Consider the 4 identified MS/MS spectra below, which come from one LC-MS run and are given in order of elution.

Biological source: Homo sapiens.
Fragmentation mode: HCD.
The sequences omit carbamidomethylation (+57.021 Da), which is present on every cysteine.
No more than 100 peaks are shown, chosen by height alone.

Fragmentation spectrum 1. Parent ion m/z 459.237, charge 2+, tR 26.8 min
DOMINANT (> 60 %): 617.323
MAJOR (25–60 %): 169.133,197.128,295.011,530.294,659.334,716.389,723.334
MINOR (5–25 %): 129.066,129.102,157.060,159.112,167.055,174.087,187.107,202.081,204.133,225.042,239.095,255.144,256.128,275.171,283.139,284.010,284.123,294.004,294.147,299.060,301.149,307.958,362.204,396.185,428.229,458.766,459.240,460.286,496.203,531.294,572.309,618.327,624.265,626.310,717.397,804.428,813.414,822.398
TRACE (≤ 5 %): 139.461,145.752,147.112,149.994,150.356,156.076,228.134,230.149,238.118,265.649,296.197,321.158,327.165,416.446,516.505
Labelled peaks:
mz,ion
129.066,int(AG)
129.102,y1-H2O
147.112,y1
174.087,a2
187.107,y2-NH3
202.081,b2
204.133,y2
238.118,int(SPA-H2O)
256.128,int(SPA)
265.649,y6²⁺
275.171,y3
283.139,b3-H2O
284.123,b3-NH3
301.149,b3
327.165,int(PASA)
362.204,y4
530.294,y6
531.294,y6 M+1
617.323,y7
618.327,y7 M+1
716.389,y8
717.397,y8 M+1
Top hit: NSVSPASAGK (very strong, 99%)
Modifications: none
Share of listed intensity explained: 48%

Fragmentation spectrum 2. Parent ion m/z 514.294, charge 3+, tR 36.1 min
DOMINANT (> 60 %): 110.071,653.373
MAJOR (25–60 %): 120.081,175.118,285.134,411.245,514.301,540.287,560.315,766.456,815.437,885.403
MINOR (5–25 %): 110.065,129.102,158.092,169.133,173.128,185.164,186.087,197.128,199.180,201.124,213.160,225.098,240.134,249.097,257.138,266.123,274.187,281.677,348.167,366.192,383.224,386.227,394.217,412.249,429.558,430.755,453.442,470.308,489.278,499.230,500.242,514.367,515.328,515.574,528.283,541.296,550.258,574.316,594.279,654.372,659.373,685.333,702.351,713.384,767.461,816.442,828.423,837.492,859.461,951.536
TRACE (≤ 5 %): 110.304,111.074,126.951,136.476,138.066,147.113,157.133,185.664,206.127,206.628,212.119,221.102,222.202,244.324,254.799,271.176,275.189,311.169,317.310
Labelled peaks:
mz,ion
110.071,imm H
111.074,imm H M+1
158.092,y1-NH3
169.133,int(PV-CO)
175.118,y1
186.087,int(NA)
197.128,int(PV)
206.127,y3²⁺
249.097,b2-NH3
266.123,b2
274.187,y2
275.189,y2 M+1
311.169,int(PVN)
383.224,y10³⁺
394.217,b3
411.245,y3
412.249,y3 M+1
540.287,y4
541.296,y4 M+1
653.373,y5
654.372,y5 M+1
766.456,y6
767.461,y6 M+1
837.492,y7
951.536,y8
Top hit: HQKPVNAIIEHVR (very strong, 99%)
Modifications: none
Share of listed intensity explained: 48%

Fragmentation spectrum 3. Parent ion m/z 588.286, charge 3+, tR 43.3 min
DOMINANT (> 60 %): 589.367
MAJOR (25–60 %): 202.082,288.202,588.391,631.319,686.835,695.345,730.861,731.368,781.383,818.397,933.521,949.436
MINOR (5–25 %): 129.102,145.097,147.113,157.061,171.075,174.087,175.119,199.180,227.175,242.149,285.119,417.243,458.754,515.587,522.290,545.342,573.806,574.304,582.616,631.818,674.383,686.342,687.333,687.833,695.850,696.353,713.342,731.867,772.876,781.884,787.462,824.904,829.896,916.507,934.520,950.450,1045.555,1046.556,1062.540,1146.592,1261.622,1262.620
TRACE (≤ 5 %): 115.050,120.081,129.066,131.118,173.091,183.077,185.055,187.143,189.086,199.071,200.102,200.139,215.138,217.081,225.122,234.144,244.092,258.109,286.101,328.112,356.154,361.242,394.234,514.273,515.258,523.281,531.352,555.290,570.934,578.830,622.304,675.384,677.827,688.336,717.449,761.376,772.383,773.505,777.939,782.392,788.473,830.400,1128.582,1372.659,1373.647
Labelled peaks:
mz,ion
145.097,int(TA-CO)
171.075,int(ST-H2O)
173.091,int(TA)
174.087,a2
175.119,y1
185.055,b2-NH3
189.086,int(ST)
199.071,int(DT-H2O)
200.102,int(AQ)
202.082,b2
217.081,int(DT)
244.092,int(QD)
285.119,b3-H2O
286.101,b3-NH3
288.202,y2
356.154,b4-H2O
394.234,y6²⁺
417.243,y3
458.754,y7²⁺
514.273,y8-H2O²⁺
523.281,y8²⁺
545.342,y4
573.806,y9²⁺
574.304,y9²⁺ M+1
582.616,p-NH3³⁺
622.304,y10-H2O²⁺
631.319,y10²⁺
631.818,y10²⁺ M+1
674.383,y5
675.384,y5 M+1
686.342,y11-H2O²⁺
686.835,y11-NH3²⁺
687.333,y11-NH3²⁺ M+1
687.833,y11-NH3²⁺ M+2
688.336,y11-NH3²⁺ M+3
695.345,y11²⁺
695.850,y11²⁺ M+1
696.353,y11²⁺ M+2
730.861,y12²⁺
731.368,y12²⁺ M+1
731.867,y12²⁺ M+2
772.383,y13-H2O²⁺
772.876,y13-NH3²⁺
781.383,y13²⁺
781.884,y13²⁺ M+1
782.392,y13²⁺ M+2
787.462,y6
824.904,y14²⁺
916.507,y7
1045.555,y8
1046.556,y8 M+1
1128.582,y9-H2O
1146.592,y9
1261.622,y10
1262.620,y10 M+1
1372.659,y11-NH3
Top hit: NSTAQDTEELEKEIR (very strong, 99%)
Modifications: none
Share of listed intensity explained: 60%

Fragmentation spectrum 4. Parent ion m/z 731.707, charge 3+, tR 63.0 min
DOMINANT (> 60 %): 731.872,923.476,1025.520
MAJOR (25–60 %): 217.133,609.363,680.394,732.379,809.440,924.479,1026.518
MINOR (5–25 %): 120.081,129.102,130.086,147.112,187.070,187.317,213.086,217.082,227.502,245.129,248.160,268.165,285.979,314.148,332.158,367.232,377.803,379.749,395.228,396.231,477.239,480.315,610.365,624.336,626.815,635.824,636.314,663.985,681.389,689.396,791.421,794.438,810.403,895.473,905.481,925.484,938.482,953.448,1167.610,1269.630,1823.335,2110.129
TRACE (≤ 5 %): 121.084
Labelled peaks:
mz,ion
120.081,imm F
129.102,y1-H2O
130.086,y1-NH3
147.112,y1
187.070,int(EG)
217.082,int(SE)
217.133,int(PF-CO)
245.129,int(PF)
248.160,y2
268.165,b3
314.148,int(PFS-H2O)
332.158,int(PFS)
367.232,int(PGLV)
395.228,y3
396.231,y3 M+1
480.315,b5
609.363,y5
610.365,y5 M+1
624.336,int(PGLVQE)
626.815,y11-NH3²⁺
680.394,y6
791.421,y7-H2O
794.438,b8
809.440,y7
905.481,b9-H2O
923.476,b9
924.479,b9 M+1
925.484,b9 M+2
938.482,y8
1025.520,y9
1026.518,y9 M+1
1167.610,b11
1269.630,y11
Top hit: LPGLVQEGEPFSEEATLFTK as its M+1 isotope (strong, 90%)
Modifications: none
Share of listed intensity explained: 73%